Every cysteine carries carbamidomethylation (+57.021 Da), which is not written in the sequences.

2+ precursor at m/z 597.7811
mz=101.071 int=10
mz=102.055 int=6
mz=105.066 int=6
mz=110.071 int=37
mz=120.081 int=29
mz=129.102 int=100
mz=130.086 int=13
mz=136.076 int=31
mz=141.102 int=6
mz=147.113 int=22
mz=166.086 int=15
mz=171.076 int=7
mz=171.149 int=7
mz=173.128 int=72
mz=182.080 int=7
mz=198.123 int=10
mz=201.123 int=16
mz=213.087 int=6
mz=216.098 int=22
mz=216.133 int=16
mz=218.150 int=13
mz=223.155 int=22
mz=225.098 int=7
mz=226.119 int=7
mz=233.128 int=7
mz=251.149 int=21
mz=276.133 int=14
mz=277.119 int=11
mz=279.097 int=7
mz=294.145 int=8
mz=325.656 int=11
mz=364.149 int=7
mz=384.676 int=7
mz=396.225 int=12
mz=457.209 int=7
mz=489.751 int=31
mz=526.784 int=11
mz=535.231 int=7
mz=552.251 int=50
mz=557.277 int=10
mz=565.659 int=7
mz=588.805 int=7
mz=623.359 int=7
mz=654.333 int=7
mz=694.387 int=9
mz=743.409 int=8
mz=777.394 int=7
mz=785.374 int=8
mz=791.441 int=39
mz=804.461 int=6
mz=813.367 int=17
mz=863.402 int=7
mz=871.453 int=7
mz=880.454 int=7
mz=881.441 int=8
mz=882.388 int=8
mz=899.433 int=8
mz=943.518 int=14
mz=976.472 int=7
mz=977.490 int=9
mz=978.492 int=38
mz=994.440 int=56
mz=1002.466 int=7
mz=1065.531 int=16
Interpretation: SLGCDRPINY
Match confidence: 0.40
Observed mass: 1193.548 Da
Explained peaks:
m/z 173.128: a2
m/z 994.440: y8
m/z 136.076: imm(Y)
m/z 201.123: b2
m/z 881.441: b8-H2O
m/z 899.433: b8
m/z 777.394: y6
m/z 384.676: b7-H2O²⁺
m/z 182.080: y1
m/z 279.097: y2-NH3

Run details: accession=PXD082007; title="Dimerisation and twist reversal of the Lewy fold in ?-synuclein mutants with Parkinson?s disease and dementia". The biological material was derived from Homo sapiens. The peptides come from proteins digested with trypsin. The peptide ions were fragmented by HCD.